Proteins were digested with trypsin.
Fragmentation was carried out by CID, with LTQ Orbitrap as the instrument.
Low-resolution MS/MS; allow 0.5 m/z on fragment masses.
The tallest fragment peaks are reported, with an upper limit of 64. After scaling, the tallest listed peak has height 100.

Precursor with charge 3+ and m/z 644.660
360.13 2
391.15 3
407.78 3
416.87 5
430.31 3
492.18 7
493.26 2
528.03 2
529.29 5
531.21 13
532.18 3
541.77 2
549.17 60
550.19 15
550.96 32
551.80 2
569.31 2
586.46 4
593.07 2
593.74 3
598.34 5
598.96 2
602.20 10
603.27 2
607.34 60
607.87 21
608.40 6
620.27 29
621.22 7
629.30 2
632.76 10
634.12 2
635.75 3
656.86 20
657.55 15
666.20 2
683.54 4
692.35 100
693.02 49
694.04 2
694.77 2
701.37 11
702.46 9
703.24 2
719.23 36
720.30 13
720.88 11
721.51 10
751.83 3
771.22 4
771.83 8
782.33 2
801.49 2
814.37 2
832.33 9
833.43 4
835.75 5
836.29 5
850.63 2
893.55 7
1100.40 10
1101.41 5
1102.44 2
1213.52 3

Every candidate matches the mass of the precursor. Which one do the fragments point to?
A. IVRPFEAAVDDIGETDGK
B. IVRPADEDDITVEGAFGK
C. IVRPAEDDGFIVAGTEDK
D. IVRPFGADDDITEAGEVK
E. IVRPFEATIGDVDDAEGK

It is C, IVRPAEDDGFIVAGTEDK.

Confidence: very strong, 99%
What each peak is:
692.35 b13++
549.17 y5
607.34 b11++
719.23 y7
550.96 b10++
620.27 y6
656.86 b12++
550.19 y5 isotope
720.30 y7 isotope
531.21 y5-H2O
720.88 b14++
1100.40 b10
602.20 y6-H2O
832.33 y8
893.55 b17++
621.22 y6 isotope
492.18 y4
1101.41 b10 isotope
835.75 b16++
833.43 y8 isotope
391.15 y3
1213.52 b11
541.77 b10-H2O++
360.13 y7++
493.26 y4 isotope